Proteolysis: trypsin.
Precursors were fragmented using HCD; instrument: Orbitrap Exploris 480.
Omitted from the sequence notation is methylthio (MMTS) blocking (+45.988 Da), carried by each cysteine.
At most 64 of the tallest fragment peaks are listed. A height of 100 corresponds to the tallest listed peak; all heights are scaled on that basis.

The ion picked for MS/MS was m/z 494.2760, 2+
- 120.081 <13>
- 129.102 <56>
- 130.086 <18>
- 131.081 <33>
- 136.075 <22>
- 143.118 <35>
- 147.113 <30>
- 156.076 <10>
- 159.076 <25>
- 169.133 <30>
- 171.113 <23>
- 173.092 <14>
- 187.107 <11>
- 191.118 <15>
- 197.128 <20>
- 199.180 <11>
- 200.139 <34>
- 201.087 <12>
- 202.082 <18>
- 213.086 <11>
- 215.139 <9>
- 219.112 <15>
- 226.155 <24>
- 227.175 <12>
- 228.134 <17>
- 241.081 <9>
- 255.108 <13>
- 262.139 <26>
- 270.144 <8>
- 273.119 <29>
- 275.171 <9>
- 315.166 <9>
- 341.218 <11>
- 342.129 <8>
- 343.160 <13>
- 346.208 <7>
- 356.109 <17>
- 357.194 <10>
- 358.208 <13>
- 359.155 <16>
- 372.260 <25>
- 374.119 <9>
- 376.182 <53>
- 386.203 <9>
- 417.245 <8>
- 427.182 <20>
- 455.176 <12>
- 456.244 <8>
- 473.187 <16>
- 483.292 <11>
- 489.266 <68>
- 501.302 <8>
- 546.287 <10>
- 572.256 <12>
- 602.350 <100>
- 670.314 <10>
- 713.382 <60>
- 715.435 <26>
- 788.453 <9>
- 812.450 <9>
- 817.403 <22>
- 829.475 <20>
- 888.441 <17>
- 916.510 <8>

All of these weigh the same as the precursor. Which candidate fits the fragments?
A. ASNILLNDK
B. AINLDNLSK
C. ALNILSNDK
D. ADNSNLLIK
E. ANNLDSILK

A fits best.

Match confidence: confident, 99%
Matched peaks: 129.102 y1-18 | 130.086 y1-17 | 131.081 a2 | 147.113 y1 | 159.076 b2 | 255.108 b3-18 | 262.139 y2 | 273.119 b3 | 315.166 SNI internal | 341.218 NIL internal | 343.160 LND internal | 358.208 a4 | 359.155 y3-17 | 376.182 y3 | 386.203 b4 | 456.244 LLND internal | 489.266 y4 | 602.350 y5 | 715.435 y6 | 812.450 y7-17 | 829.475 y7 | 916.510 y8
Probably mixed in: EEDVVPVPDEPKK (3+, m/z 494.25): 372.260 y3 | 374.119 b3 | 473.187 b4 | 501.302 y4 | 572.256 b5 | 713.382 y6